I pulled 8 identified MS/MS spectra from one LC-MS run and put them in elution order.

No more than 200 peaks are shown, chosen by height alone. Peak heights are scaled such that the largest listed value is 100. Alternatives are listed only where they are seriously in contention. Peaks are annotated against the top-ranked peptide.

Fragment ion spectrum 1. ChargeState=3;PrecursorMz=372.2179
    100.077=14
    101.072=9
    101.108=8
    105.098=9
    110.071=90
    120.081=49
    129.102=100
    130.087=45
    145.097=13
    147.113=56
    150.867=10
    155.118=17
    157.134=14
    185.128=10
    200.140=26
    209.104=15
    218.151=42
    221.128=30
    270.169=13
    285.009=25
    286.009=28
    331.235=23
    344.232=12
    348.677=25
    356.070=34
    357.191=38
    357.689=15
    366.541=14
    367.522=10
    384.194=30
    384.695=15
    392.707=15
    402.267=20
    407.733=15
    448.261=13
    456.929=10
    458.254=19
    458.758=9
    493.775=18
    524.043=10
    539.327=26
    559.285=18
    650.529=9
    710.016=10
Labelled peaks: 101.07 [Q immonium]; 101.11 [a1]; 110.07 [H immonium]; 120.08 [F immonium]; 129.10 [y1-H2O]; 130.09 [y1-NH3]; 147.11 [y1]; 157.13 [internal AI-CO]; 185.13 [internal AI]; 200.14 [b2]; 209.10 [internal HA]; 218.15 [y2]; 270.17 [y5 2+]; 331.24 [y3]; 348.68 [b6-NH3 2+]; 357.19 [b6 2+]; 357.69 [b6 2+ 13C]; 366.54 [parent-NH3 3+]; 384.19 [b7-NH3 2+]; 384.70 [b7-NH3 2+ 13C]; 392.71 [b7 2+]; 402.27 [y4]; 407.73 [y7 2+]; 448.26 [b4]; 458.25 [y8 2+]; 458.76 [y8 2+ 13C]; 493.78 [y9 2+]; 539.33 [y5]; 559.29 [b5-NH3]
Likeliest peptide: KATFQHAIAK (secure)
Calculated mass: 1113.6295 Da; Bond coverage: 9 of 9; Order not fixed by the main ion series: none

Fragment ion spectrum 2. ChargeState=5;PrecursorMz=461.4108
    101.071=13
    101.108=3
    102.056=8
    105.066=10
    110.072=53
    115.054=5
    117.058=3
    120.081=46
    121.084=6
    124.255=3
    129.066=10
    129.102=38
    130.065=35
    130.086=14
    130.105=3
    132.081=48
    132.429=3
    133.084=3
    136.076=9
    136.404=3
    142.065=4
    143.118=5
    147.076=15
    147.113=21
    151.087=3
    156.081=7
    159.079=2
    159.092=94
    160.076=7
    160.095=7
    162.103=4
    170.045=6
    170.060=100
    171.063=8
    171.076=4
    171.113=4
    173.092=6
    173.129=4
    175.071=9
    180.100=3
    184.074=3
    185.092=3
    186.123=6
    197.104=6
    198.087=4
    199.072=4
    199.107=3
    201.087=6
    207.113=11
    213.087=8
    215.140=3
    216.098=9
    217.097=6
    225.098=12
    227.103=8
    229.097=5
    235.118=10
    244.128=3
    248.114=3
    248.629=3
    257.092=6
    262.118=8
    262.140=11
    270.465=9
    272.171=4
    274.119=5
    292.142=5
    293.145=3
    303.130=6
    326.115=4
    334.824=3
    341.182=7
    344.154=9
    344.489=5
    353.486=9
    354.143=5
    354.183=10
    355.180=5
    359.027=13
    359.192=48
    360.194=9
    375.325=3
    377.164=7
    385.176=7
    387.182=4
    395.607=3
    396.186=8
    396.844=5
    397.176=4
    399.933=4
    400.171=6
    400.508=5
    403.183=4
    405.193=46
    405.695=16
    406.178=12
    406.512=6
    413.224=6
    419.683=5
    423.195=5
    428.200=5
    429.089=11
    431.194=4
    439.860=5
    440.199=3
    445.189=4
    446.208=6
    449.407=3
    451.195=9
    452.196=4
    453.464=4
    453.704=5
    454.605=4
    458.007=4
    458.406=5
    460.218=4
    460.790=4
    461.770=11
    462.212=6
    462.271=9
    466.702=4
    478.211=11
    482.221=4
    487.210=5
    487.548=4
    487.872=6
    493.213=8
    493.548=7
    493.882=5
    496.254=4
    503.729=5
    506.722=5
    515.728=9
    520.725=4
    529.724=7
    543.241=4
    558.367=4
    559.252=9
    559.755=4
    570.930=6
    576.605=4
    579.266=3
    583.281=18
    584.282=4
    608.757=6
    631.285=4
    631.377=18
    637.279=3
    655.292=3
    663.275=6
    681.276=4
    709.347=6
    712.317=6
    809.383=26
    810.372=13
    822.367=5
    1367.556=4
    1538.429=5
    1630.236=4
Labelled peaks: 101.07 [Q immonium]; 101.11 [K immonium]; 102.06 [E immonium]; 110.07 [H immonium]; 120.08 [F immonium]; 121.08 [F immonium 13C]; 129.10 [y1-H2O]; 130.09 [y1-NH3]; 130.11 [y1-H2O 13C]; 147.11 [y1]; 159.09 [W immonium]; 160.10 [W immonium 13C]; 180.10 [y3 2+]; 244.13 [y2-H2O]; 248.63 [y4 2+]; 262.14 [y2]; 270.47 [y7 3+]; 274.12 [b2]; 292.14 [y5 2+]; 303.13 [internal SSQ]; 341.18 [y3-H2O]; 354.14 [internal ESH]; 359.19 [y3]; 360.19 [y3 13C]; 396.19 [y7-H2O 2+]; 403.18 [internal HQH]; 405.19 [y7 2+]; 405.70 [y7 2+ 13C]; 451.20 [internal PESH]; 452.20 [internal PESH 13C]; 453.70 [y8-NH3 2+]; 458.01 [parent-NH3 5+]; 496.25 [y4]; 529.72 [b9-NH3 2+]; 576.61 [y15 3+]; 579.27 [y10 2+]; 583.28 [y5]; 584.28 [y5 13C]; 608.76 [b11-NH3 2+]; 655.29 [b6-H2O]; 663.28 [internal PESHPD]; 712.32 [y6]; 809.38 [y7]
Likeliest peptide: WSSQSPHQHASFNPESHPDK (probable)
Calculated mass: 2302.0152 Da; Bond coverage: 10 of 19; Order not fixed by the main ion series: W1-S2, S3-S5, P6-A10, S11-N13

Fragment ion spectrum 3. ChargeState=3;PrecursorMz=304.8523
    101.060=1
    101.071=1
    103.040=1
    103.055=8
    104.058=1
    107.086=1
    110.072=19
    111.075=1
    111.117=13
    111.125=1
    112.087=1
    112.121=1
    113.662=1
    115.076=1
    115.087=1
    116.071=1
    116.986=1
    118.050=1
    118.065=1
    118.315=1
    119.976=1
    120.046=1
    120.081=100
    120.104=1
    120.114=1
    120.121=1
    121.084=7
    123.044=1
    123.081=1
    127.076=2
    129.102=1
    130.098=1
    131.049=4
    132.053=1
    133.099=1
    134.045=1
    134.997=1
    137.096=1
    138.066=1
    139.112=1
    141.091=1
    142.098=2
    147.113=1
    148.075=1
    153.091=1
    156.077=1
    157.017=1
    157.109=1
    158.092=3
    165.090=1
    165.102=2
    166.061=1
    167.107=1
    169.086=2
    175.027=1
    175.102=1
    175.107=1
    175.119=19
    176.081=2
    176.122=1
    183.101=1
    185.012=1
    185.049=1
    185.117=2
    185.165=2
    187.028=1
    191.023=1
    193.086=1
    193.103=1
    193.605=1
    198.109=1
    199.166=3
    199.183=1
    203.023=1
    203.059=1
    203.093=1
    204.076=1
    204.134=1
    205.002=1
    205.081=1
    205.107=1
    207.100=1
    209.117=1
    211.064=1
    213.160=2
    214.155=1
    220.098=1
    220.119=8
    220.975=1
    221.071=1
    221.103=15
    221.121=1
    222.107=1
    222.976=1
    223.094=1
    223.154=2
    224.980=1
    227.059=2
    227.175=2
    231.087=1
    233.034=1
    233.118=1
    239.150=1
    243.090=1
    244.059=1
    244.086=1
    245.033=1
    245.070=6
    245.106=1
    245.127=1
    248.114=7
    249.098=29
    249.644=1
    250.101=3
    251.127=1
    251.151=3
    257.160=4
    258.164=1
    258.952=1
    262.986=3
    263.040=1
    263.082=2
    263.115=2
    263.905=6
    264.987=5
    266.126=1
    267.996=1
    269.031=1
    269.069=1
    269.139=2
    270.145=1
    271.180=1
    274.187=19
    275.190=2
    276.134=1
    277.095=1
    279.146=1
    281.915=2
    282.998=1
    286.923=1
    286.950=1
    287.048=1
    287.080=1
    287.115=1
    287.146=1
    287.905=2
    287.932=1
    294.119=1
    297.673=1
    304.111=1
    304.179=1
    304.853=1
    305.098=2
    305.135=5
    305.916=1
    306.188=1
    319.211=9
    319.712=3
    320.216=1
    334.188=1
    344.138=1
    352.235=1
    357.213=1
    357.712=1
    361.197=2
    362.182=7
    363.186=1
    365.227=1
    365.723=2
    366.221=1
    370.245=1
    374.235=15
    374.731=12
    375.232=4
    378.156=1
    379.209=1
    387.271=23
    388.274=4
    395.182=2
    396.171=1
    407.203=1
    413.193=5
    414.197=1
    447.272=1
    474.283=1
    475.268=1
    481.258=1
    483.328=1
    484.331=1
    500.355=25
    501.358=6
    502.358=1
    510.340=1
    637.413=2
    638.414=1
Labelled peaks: 101.07 [Q immonium]; 110.07 [H immonium]; 111.08 [H immonium 13C]; 112.09 [R-NH3 immonium]; 120.08 [F immonium]; 157.11 [y1-H2O]; 158.09 [y1-NH3]; 175.12 [y1]; 176.12 [y1 13C]; 185.17 [internal LV-CO]; 207.10 [b3 2+]; 213.16 [internal LV]; 223.15 [internal HL-CO]; 227.18 [internal LL]; 251.15 [internal HL]; 257.16 [y2-NH3]; 258.16 [y2-NH3 13C]; 266.13 [internal QH]; 274.19 [y2]; 275.19 [y2 13C]; 276.13 [b2]; 304.85 [parent 3+]; 319.21 [y5 2+]; 319.71 [y5 2+ 13C]; 320.22 [y5 2+ 13C2]; 370.25 [y3-NH3]; 374.73 [y6-NH3 2+]; 375.23 [y6-NH3 2+ 13C]; 379.21 [internal QHL]; 387.27 [y3]; 388.27 [y3 13C]; 395.18 [b3-H2O]; 396.17 [b3-NH3]; 413.19 [b3]; 414.20 [b3 13C]; 483.33 [y4-NH3]; 484.33 [y4-NH3 13C]; 500.36 [y4]; 501.36 [y4 13C]; 502.36 [y4 13C2]; 637.41 [y5]; 638.41 [y5 13C]
Likeliest peptide: FQHLLVR (secure)
Calculated mass: 911.5341 Da; Bond coverage: 5 of 6; Order not fixed by the main ion series: F1-Q2

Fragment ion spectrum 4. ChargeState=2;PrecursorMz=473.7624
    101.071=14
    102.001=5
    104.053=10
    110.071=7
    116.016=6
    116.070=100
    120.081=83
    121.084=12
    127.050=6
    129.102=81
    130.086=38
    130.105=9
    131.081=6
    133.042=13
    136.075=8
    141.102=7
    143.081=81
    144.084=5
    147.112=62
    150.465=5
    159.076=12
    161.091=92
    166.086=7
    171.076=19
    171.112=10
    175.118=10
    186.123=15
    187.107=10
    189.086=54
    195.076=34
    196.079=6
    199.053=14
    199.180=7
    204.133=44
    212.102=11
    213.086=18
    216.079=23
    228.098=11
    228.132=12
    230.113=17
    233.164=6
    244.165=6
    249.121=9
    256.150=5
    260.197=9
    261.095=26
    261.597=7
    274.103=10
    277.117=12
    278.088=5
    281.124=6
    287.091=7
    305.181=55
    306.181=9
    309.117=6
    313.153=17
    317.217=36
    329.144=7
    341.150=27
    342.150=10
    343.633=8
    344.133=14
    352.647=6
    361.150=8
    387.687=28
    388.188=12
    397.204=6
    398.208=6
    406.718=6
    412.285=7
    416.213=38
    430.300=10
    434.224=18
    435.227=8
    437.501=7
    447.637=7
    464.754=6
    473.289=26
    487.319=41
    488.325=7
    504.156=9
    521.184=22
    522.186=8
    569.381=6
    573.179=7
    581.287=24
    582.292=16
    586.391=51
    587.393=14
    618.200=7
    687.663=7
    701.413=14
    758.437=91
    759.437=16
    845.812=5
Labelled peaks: 129.10 [y1-H2O]; 130.09 [y1-NH3]; 130.11 [y1-H2O 13C]; 147.11 [y1]; 161.09 [a2]; 171.08 [b2-H2O]; 189.09 [b2]; 228.10 [b3-H2O]; 228.13 [internal GLG]; 244.17 [y5 2+]; 260.20 [y2]; 274.10 [internal TGD]; 317.22 [y3]; 329.14 [internal GDVG]; 430.30 [y4]; 464.75 [parent-H2O 2+]; 487.32 [y5]; 488.33 [y5 13C]; 586.39 [y6]; 587.39 [y6 13C]; 701.41 [y7]; 758.44 [y8]; 759.44 [y8 13C]
Likeliest peptide: STGDVGLGLK (secure)
Calculated mass: 945.5131 Da; Bond coverage: 8 of 9; Order not fixed by the main ion series: S1-T2

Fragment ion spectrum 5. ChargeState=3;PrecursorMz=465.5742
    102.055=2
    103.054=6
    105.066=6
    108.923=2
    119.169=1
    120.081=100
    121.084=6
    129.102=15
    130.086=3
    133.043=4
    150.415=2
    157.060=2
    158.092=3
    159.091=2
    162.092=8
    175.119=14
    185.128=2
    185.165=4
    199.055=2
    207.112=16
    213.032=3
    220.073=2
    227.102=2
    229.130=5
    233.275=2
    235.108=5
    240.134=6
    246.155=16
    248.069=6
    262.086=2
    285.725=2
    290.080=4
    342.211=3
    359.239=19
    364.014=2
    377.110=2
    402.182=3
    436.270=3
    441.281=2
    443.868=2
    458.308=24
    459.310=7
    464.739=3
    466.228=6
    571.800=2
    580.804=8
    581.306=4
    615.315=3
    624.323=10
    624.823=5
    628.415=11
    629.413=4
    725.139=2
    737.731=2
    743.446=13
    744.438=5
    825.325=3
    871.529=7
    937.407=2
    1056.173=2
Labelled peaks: 102.06 [E immonium]; 120.08 [F immonium]; 121.08 [F immonium 13C]; 133.04 [C(cam) immonium]; 158.09 [y1-NH3]; 175.12 [y1]; 185.13 [internal LA]; 207.11 [a2]; 220.07 [internal SC(cam)-CO]; 229.13 [y2-NH3]; 235.11 [b2]; 246.16 [y2]; 248.07 [internal SC(cam)]; 262.09 [internal C(cam)E-CO]; 290.08 [internal C(cam)E]; 342.21 [y3-NH3]; 359.24 [y3]; 377.11 [internal SC(cam)E]; 436.27 [y8 2+]; 441.28 [y4-NH3]; 458.31 [y4]; 459.31 [y4 13C]; 571.80 [y10-H2O 2+]; 580.80 [y10 2+]; 581.31 [y10 2+ 13C]; 615.32 [y11-H2O 2+]; 624.32 [y11 2+]; 624.82 [y11 2+ 13C]; 628.42 [y6]; 629.41 [y6 13C]; 743.45 [y7]; 871.53 [y8]; 937.41 [b8]
Likeliest peptide: FSC(cam)EKDGIVLAR (secure)
Calculated mass: 1393.7024 Da; Bond coverage: 9 of 11; Order not fixed by the main ion series: C3-E4, G7-I8

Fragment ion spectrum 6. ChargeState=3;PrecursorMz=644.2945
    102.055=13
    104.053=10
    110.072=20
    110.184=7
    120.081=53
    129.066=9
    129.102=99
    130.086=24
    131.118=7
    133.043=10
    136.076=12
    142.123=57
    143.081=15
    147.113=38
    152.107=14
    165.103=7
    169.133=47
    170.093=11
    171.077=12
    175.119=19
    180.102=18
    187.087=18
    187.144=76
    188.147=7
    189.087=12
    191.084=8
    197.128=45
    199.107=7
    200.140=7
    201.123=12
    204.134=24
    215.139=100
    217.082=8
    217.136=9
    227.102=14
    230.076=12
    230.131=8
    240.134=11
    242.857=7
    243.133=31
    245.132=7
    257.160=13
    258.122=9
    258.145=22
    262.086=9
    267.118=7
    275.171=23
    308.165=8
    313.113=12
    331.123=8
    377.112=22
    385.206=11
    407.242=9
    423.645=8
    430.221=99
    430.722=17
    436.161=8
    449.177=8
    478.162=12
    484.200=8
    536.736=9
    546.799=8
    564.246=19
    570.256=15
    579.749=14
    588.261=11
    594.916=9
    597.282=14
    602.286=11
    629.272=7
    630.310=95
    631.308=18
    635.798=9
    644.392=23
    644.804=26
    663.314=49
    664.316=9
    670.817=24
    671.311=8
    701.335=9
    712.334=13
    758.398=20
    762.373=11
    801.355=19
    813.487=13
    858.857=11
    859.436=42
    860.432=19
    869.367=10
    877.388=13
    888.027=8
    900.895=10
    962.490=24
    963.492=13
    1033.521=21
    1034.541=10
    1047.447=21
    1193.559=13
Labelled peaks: 102.06 [E immonium]; 104.05 [M immonium]; 120.08 [F immonium]; 129.10 [y1-H2O]; 130.09 [y1-NH3]; 133.04 [C(cam) immonium]; 147.11 [y1]; 187.14 [a2]; 188.15 [a2 13C]; 197.13 [b2-H2O]; 215.14 [b2]; 257.16 [y2-H2O]; 258.12 [y4-H2O 2+]; 258.15 [y2-NH3]; 275.17 [y2]; 313.11 [internal TDN-H2O]; 331.12 [internal TDN]; 377.11 [internal DNM(ox)]; 436.16 [internal FC(cam)AG]; 478.16 [internal TDNM(ox)]; 484.20 [internal PEEQ]; 597.28 [y10 2+]; 630.31 [y5]; 631.31 [y5 13C]; 670.82 [y11 2+]; 758.40 [y6]; 801.36 [y13 2+]; 858.86 [y14 2+]; 900.90 [y15-NH3 2+]; 962.49 [y8]; 963.49 [y8 13C]; 1033.52 [y9]; 1193.56 [y10]
Likeliest peptide: ITDNM(ox)FC(cam)AGFKPEEQK (secure)
Calculated mass: 1929.8601 Da; Bond coverage: 10 of 15; Order not fixed by the main ion series: I1-T2, N4-M5, G9-F10, P12-E14

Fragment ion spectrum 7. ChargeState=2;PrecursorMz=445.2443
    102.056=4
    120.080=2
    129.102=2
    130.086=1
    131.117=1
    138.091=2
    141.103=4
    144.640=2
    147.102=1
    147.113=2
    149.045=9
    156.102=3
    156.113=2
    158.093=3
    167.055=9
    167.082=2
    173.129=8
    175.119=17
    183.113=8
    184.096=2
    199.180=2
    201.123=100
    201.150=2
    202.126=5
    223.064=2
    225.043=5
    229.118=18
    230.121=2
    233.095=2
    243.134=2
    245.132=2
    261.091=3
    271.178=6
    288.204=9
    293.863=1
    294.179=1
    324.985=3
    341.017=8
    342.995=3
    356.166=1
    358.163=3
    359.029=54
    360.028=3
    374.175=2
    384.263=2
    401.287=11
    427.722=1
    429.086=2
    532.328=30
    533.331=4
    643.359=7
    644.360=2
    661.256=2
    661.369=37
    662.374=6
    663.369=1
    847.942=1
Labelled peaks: 102.06 [E immonium]; 158.09 [y1-NH3]; 175.12 [y1]; 201.12 [a2]; 202.13 [a2 13C]; 229.12 [b2]; 230.12 [b2 13C]; 233.10 [internal EM-CO]; 243.13 [internal LE]; 245.13 [internal ML]; 261.09 [internal EM]; 271.18 [y2-NH3]; 288.20 [y2]; 356.17 [internal LEM-H2O]; 358.16 [b3]; 374.18 [internal LEM]; 384.26 [y3-NH3]; 401.29 [y3]; 532.33 [y4]; 533.33 [y4 13C]; 643.36 [y5-H2O]; 644.36 [y5-H2O 13C]; 661.37 [y5]; 662.37 [y5 13C]
Likeliest peptide: DLEMLLR (secure)
Calculated mass: 888.4739 Da; Bond coverage: 5 of 6; Order not fixed by the main ion series: D1-L2

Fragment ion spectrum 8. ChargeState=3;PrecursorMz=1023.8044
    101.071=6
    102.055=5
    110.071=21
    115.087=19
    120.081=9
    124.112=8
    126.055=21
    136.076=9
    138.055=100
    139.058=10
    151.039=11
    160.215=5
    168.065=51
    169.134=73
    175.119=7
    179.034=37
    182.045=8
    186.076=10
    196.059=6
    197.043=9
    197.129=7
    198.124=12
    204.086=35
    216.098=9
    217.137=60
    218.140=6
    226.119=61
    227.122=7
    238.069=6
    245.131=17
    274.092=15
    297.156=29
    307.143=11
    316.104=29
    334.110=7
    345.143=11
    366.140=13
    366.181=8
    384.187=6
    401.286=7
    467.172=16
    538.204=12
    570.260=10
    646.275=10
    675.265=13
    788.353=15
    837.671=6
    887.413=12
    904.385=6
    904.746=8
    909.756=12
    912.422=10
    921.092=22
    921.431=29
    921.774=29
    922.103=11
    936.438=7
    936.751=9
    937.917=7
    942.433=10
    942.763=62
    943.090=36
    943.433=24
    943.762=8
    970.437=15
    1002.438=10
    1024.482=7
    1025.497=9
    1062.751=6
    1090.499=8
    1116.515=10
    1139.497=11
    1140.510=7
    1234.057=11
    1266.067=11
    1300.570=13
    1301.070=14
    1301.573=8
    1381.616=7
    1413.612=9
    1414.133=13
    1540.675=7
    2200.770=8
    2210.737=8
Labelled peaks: 101.07 [Q immonium]; 102.06 [E immonium]; 110.07 [H immonium]; 120.08 [F immonium]; 217.14 [a2]; 218.14 [a2 13C]; 245.13 [b2]; 297.16 [internal PQA]; 307.14 [y2]; 384.19 [internal PQAS]; 467.17 [y3]; 538.20 [y4]; 570.26 [y9 2+]; 646.28 [internal PQASFD]; 675.27 [y5]; 788.35 [y6]; 887.41 [y7]; 1002.44 [y8]; 1025.50 [b18-H2O 2+]; 1090.50 [y18 2+]; 1139.50 [y9]; 1300.57 [y22 2+]; 1301.07 [y22 2+ 13C]; 1301.57 [y22 2+ 13C2]
Likeliest peptide: IMPQASFDQLHM(ox)VSETVHDVLHAC(cam)C(cam)K (probable)
Calculated mass: 3068.3977 Da; Bond coverage: 11 of 25; Order not fixed by the main ion series: I1-M2, P3-Q4, A5-D8, Q9-V17, C25-K26

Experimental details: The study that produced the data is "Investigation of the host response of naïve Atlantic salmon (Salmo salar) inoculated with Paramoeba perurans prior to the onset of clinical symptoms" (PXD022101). The specimen is from Salmo salar. Enzyme used for proteolysis: trypsin. MS2 spectra: HCD, acquired on Q Exactive.